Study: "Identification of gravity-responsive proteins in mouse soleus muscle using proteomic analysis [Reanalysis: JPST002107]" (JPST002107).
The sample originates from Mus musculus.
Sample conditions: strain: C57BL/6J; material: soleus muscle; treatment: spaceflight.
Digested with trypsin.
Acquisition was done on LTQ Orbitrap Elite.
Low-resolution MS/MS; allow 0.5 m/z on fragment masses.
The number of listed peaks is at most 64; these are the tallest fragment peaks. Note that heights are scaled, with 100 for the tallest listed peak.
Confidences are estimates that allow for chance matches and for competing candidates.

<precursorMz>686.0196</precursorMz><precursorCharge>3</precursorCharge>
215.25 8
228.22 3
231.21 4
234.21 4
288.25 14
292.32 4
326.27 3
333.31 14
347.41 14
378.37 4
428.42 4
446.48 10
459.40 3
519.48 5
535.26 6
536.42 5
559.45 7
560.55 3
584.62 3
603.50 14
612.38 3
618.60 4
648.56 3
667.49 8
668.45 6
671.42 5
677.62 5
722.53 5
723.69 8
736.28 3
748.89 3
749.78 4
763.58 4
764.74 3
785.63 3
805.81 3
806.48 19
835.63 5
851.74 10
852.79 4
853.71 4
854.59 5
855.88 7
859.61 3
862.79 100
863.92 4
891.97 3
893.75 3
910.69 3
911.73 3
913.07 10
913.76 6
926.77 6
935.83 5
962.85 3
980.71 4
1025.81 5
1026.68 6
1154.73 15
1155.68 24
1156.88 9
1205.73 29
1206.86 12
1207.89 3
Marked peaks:
234.21 y2 +SK
347.41 y3 +L
559.45 y5 +PD
722.53 y6 +Y
980.71 y8 +EE
1205.73 y10 +PQ
667.49 y11 2+ +K
862.79 y14 2+ +LNY
926.77 y15 2+ +K
333.31 b2 +(cam)-FK
446.48 b3 +L
723.69 b5 +NY
428.42 b3-H2O
603.50 b9 2+ or y10 2+
851.74 b6 or y7
1206.86 y10 M+1
Putative peptide: (cam)-FKLNYKPQEEYPDLSK
ID confidence: 60%
Alternatives: FK(cam)LNYKPQEEYPDLSK 25%
Protein match: Creatine kinase M-type (Ckm, P07310)
Location: 10-25
Protein's organism: Mus musculus
Precursor neutral mass: 2055.037 Da